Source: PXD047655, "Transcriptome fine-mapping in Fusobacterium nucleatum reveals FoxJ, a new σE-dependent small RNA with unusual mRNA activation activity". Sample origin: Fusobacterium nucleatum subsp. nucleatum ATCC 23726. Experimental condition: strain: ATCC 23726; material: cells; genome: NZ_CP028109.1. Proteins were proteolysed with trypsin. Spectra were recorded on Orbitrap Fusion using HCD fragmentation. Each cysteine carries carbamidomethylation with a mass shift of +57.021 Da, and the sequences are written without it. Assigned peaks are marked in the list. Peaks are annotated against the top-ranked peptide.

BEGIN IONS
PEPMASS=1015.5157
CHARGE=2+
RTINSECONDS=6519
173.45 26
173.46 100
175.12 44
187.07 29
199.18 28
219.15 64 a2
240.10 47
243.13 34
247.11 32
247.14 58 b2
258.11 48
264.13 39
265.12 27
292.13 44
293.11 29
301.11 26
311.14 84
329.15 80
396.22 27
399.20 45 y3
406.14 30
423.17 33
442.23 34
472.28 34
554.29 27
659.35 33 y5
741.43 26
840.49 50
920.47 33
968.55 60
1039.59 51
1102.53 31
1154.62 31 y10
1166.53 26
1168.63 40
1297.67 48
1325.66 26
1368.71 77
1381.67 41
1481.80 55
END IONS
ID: FVVNGEETGPILDFIHDK
Probability: 0.60
Observed mass: 2029.017 Da